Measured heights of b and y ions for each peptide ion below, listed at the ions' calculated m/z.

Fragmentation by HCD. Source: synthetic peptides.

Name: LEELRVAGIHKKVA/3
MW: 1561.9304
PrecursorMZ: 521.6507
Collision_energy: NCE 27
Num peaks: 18
189.123 10 y2
243.134 36 b2
291.690 24 y5^2
317.218 9 y3
370.719 6 b6^2
376.742 4 y7^2
445.313 12 y4
559.819 6 b10^2
582.372 12 y5
596.388 21 y11^2
623.867 10 b11^2
660.909 100 y12^2
687.914 17 b12^2
725.430 78 y13^2
737.449 9 b13^2
752.478 6 y7
868.489 12 b8
981.573 13 b9

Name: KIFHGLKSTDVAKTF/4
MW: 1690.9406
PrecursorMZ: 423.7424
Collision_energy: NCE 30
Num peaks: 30
166.086 100 y1
242.186 13 b2
263.660 7 b4^2
267.134 53 y2
283.171 10 y5^2
370.545 7 y10^3
376.545 27 b10^3
389.255 7 b3
395.229 40 y3
412.761 7 b7^2
434.724 7 y8^2
435.238 23 y12^3
466.266 80 y4
484.261 23 y13^3
498.772 17 y9^2
506.801 7 b9^2
509.628 7 b14^3
521.956 7 y14^3
526.314 7 b4
555.314 10 y10^2
564.314 47 b10^2
565.334 33 y5
583.335 17 b5
583.824 17 y11^2
613.848 7 b11^2
652.354 17 y12^2
680.361 13 y6
696.419 3 b6
725.888 7 y13^2
868.441 7 y8

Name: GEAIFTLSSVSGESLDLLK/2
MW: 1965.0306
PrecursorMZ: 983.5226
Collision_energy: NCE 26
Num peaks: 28
147.113 9 y1
187.071 5 b2
258.108 42 b3
260.197 10 y2
371.193 26 b4
373.281 7 y3
488.308 11 y4
518.261 14 b5
601.392 4 y5
619.309 22 b6
688.424 13 y6
732.393 22 b7
798.430 6 y15^2
817.467 6 y7
819.425 12 b8
854.972 2 y16^2
874.488 41 y8
906.457 4 b9
961.520 88 y9
1005.525 4 b10
1060.589 30 y10
1092.557 5 b11
1147.620 48 y11
1234.652 100 y12
1278.621 2 b13
1347.737 31 y13
1448.784 34 y14
1595.853 22 y15

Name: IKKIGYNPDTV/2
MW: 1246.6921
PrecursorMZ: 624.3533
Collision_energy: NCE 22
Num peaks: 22
118.086 3 y1
219.134 41 y2
242.186 33 b2
370.281 12 b3
409.250 1 b7^2
431.214 53 y4
457.777 2 b8^2
483.365 21 b4
515.290 78 b9^2
540.387 6 b5
545.257 21 y5
565.814 100 b10^2
567.811 24 y10^2
703.450 19 b6
708.320 3 y6
765.341 9 y7
817.493 29 b7
878.425 11 y8
1006.520 32 y9
1029.573 21 b9
1130.620 2 b10
1134.615 2 y10

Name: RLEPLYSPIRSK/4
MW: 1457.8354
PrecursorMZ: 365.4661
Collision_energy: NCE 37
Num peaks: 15
147.113 2 y1
234.145 4 y2
270.192 72 b2
300.695 32 y5^2
344.211 7 y6^2
354.210 5 y9^3
390.246 16 y3
399.235 100 b3
496.288 28 b4
503.330 37 y4
600.383 69 y5
609.372 6 b5
687.415 37 y6
850.478 12 y7
963.562 4 y8

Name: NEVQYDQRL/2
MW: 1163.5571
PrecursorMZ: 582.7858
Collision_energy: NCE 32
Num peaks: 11
244.093 91 b2
288.203 7 y2
343.161 36 b3
411.709 1 y6^2
416.262 82 y3
471.220 2 b4
531.289 24 y4
694.352 66 y5
822.410 100 y6
921.479 69 y7
1050.521 2 y8

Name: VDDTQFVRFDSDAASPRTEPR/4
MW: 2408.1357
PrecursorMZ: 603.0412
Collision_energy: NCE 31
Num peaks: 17
175.119 4 y1
215.103 20 b2
272.172 67 y2
330.130 6 b3
431.177 2 b4
492.765 29 y9^2
535.597 7 y14^3
550.278 1 y10^2
568.620 8 y15^3
593.794 10 y11^2
617.643 20 y16^3
651.308 2 y12^2
660.329 18 y17^3
694.012 31 y18^3
724.842 4 y13^2
732.354 71 y19^3
770.696 100 y20^3

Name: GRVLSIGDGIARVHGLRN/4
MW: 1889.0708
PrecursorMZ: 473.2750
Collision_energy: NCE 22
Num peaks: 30
133.061 5 y1
257.161 3 b5^2
313.198 2 b3
313.703 3 b6^2
342.214 4 b7^2
345.877 2 y9^3
364.884 23 y10^3
399.727 4 b8^2
403.227 19 y11^3
422.234 53 y12^3
426.282 6 b4
428.238 4 b9^2
459.267 6 y4
459.928 11 y13^3
461.770 37 y8^2
477.944 5 b14^3
488.939 3 y14^3
513.314 44 b5
518.312 10 y9^2
546.823 38 y10^2
596.326 2 y5
604.336 32 y11^2
626.398 22 b6
632.847 100 y12^2
647.883 2 b13^2
683.420 8 b7
689.389 5 y13^2
732.905 1 y14^2
798.447 6 b8
855.468 6 b9

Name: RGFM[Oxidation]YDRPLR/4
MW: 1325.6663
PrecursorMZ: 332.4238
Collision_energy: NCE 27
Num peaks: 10
175.119 23 y1
214.130 29 b2
271.182 37 y4^2
288.203 3 y2
328.696 39 y5^2
361.198 99 b3
385.256 22 y3
410.227 100 y6^2
483.745 7 y7^2
508.234 5 b4

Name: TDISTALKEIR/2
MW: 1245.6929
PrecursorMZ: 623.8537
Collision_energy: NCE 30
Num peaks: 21
175.119 13 y1
217.082 45 b2
288.203 47 y2
330.166 18 b3
365.235 3 y6^2
415.758 14 y7^2
417.246 12 y3
459.274 43 y8^2
515.816 85 y9^2
545.341 24 y4
573.330 22 y10^2
589.283 7 b6
658.425 35 y5
702.367 3 b7
729.462 39 y6
830.509 45 y7
917.541 100 y8
959.504 17 b9
1030.625 19 y9
1072.589 3 b10
1145.652 3 y10

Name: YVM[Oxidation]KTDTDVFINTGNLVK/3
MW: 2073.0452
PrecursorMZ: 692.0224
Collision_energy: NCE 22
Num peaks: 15
429.756 12 y8^2
485.713 12 b8^2
503.290 25 y9^2
530.330 12 y5
535.247 50 b9^2
608.781 50 b10^2
631.377 12 y6
665.323 25 b11^2
745.420 100 y7
858.504 50 y8
906.464 12 y16^2
970.419 12 b8
1005.573 25 y9
1069.487 38 b9
1216.555 38 b10